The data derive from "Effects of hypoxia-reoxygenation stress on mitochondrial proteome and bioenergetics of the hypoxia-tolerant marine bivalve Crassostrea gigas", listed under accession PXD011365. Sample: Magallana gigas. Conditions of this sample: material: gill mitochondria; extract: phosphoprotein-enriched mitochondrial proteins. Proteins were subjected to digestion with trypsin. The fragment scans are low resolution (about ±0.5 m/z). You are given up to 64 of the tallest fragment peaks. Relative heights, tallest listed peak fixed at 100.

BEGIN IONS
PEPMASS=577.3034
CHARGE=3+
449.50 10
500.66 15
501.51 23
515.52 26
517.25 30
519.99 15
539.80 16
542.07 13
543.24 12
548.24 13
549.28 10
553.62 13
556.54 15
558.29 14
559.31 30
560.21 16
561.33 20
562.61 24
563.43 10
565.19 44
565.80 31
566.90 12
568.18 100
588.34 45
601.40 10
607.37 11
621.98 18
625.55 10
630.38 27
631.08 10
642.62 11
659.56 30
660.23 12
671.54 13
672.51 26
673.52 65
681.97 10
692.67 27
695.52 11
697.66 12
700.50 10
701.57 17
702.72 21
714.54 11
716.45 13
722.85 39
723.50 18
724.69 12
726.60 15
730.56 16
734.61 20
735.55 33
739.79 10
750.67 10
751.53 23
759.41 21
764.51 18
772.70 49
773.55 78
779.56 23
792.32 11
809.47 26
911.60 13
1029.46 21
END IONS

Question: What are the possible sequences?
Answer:
1. GDITTLEIDAIANAANK: 0.99

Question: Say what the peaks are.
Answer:
517.25 → y5
588.34 → y6
701.57 → y7
565.19 → y11++
621.98 → y12++
672.51 → y13++
722.85 → y14++
779.56 → y15++
601.40 → b6
1029.46 → b10
515.52 → b10++
607.37 → b12++
735.55 → b15++